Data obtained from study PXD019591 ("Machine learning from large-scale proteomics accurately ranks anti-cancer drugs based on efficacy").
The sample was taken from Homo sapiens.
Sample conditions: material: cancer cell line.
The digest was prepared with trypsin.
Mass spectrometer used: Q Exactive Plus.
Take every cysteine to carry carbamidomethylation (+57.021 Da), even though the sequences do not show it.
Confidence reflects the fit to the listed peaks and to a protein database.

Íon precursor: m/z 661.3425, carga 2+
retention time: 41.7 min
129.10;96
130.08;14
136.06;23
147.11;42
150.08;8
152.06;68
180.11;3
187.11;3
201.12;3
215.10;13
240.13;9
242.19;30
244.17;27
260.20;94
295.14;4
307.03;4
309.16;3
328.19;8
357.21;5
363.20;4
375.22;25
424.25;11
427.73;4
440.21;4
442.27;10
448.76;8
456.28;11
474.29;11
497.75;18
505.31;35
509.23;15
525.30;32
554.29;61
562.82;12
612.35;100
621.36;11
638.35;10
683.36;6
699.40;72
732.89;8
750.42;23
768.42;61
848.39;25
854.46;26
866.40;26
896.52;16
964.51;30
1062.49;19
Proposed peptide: VDLKS[Phospho]PQVDIK
Probability correct: 99%
Modified residues: phosphorylation on S5; Chemical formula: C55H97N14O21P; Mass error: +1.1 ppm; Cleavages seen: 8 of 10; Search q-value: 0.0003
Peak labels:
- y1, 147.11
- y2, 260.20
- y3, 375.22
- y4, 474.29
- y6, 699.40
- y7, 866.40
- y8 2+, 497.75
- y9 2+, 554.29
- b2, 215.10
- b3, 328.19
- b4, 456.28
- b7, 848.39
- b9, 1062.49
- y1-H2O, 129.10
- y1-NH3, 130.08
- y2-H2O, 242.19
- y3-H2O, 357.21
- y7-H3PO4, 768.42
- y8-H3PO4, 896.52
- y8-H3PO4 2+, 448.76
- y9-H3PO4 2+, 505.31
- y10-H3PO4 2+, 562.82
- b5-H3PO4, 525.30
- b7-H3PO4, 750.42
- b9-H3PO4, 964.51
- a2, 187.11
- prec-H3PO4 2+, 612.35
- internal-PQVD, 440.21